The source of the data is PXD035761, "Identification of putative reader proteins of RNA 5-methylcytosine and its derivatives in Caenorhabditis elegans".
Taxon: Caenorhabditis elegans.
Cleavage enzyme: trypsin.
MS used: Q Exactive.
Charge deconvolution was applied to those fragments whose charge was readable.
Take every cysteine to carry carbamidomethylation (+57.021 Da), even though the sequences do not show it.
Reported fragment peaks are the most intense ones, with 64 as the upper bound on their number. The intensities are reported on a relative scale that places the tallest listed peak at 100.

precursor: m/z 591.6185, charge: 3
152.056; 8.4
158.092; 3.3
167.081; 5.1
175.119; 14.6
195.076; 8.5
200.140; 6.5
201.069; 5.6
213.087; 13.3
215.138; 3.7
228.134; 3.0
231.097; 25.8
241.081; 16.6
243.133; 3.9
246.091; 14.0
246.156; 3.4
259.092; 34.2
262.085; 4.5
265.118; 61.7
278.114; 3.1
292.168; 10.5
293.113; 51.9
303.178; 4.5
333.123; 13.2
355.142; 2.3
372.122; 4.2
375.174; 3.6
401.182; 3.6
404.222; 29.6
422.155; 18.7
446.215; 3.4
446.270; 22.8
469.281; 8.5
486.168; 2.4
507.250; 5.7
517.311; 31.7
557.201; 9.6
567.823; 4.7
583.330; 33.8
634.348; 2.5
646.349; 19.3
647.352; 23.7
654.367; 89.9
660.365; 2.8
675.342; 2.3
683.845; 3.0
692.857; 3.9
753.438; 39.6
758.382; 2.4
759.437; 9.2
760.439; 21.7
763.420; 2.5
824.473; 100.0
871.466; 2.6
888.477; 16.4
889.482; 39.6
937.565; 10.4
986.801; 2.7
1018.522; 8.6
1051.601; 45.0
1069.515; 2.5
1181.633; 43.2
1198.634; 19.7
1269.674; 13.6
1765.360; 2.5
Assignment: EEMNAM(ox)NLAVAHSLAR - 99%
Mass error: -0.5 ppm
Explained intensity: 56%
Protein: Nop domain-containing protein (nol-58, O45012)
Residues: 131-146
Taxon: Caenorhabditis elegans
Measured neutral mass: 1771.834 Da
Peak annotations: 158.09 -> y1-NH3 | 175.12 -> y1 | 200.14 -> int NL-CO | 228.13 -> int NL | 231.10 -> a2 | 241.08 -> b2-H2O | 246.09 -> int MN | 246.16 -> y2 | 259.09 -> b2 | 262.09 -> int M(ox)N | 292.17 -> y5^2 | 333.12 -> int NAM(ox) | 372.12 -> b3-H2O | 404.22 -> y8-NH3^2 | 446.27 -> y4 | 469.28 -> y9^2 | 486.17 -> b4-H2O | 557.20 -> b5-H2O | 583.33 -> y5 | 654.37 -> y6 | 683.85 -> y13-NH3^2 | 753.44 -> y7 | 824.47 -> y8 | 937.57 -> y9 | 1051.60 -> y10 | 1198.63 -> y11 | 1269.67 -> y12